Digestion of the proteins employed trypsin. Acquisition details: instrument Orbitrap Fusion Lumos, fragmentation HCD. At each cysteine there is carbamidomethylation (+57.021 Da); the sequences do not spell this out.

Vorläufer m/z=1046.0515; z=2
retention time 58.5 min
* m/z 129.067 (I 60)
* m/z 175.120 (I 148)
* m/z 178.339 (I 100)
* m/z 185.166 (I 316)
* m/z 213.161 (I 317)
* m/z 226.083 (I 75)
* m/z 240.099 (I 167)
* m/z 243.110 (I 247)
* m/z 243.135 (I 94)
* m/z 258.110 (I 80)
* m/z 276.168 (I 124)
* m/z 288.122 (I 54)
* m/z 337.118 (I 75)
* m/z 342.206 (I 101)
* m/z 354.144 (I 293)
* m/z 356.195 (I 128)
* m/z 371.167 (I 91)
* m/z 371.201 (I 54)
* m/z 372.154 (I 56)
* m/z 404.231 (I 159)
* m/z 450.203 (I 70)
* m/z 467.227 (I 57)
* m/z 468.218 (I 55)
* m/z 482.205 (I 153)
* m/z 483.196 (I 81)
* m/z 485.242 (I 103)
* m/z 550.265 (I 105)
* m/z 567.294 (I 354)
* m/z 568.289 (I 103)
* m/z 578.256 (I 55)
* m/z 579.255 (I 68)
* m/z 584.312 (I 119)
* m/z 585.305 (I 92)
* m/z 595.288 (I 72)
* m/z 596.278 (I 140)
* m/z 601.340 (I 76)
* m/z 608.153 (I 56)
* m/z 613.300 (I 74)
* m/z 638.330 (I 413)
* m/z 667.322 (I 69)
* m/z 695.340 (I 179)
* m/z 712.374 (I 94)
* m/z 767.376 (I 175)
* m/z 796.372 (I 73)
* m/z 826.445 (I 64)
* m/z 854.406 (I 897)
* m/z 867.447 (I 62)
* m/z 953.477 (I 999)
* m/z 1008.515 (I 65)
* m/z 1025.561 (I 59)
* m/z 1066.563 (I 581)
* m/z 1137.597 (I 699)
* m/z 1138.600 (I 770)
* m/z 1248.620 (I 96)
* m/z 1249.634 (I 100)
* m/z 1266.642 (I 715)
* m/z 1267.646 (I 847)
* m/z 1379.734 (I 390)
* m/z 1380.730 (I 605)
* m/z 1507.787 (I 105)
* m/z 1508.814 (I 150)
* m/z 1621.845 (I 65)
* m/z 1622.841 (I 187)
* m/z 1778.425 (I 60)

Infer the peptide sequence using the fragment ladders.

The precursor ion (m/z 1046.0515, charge 2+) has a neutral mass of 2090.088 Da.

y series from the C-terminal end, starting value H2O + H+ (19.018):
y1 175.120: +156.102 = R
y2 276.168: +101.048 = T
y3 404.231: +128.063 = Q
y4 567.294: +163.063 = Y
y5 638.330: +71.036 = A
y6 767.376: +129.046 = E
y7 854.406: +87.030 = S
y8 953.477: +99.071 = V
y9 1066.563: +113.086 = L/I
y10 1137.597: +71.034 = A
y11 1266.642: +129.045 = E
y12 1379.734: +113.092 = L/I
y13 1507.787: +128.053 = Q
y14 1621.845: +114.058 = N
Gap from the last y ion to MH+: 469.25 = an unassigned stretch

Reading from the N-terminal end, the b series starts at a proton (1.007):
b2 213.161: +212.154 = a gap consistent with L/I + V
b3 342.206: +129.045 = E
b5 584.312: +242.106 = a gap consistent with N + Q
b6 712.374: +128.062 = Q

Joining the ladders at b 342.206 and y 1621.845: 128.05 = Q

The steps fix [212.154 Da]EQNQLEALVSEAYQTR, where a mass stands for residues that they leave open. Any L could be I.

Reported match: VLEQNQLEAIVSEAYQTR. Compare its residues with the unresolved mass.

- VL: calculated 212.152, observed 212.154
Calculated mass 2090.064 Da; observed 2090.088 Da.

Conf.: 0.99
Labelled peaks: {"953.477": "y8", "854.406": "y7", "1267.646": "y11 isotope", "1138.600": "y10 isotope", "1266.642": "y11", "1137.597": "y10", "1380.730": "y12 isotope", "1066.563": "y9", "638.330": "y5", "1379.734": "y12", "567.294": "y4", "213.161": "b2", "185.166": "a2", "354.144": "internal EQN-H2O", "243.110": "internal QN", "695.340": "b6-NH3", "767.376": "y6", "240.099": "internal EQ-H2O", "404.231": "y3", "175.120": "y1", "356.195": "internal NQL", "276.168": "y2", "584.312": "b5", "1507.787": "y13", "550.265": "y4-NH3", "485.242": "internal LEQN", "342.206": "b3", "1249.634": "y11-NH3", "1248.620": "y11-H2O", "712.374": "b6", "243.135": "internal LE", "258.110": "internal EQ", "1008.515": "b9-NH3", "1621.845": "y14", "372.154": "internal EQN", "288.122": "internal SEA"}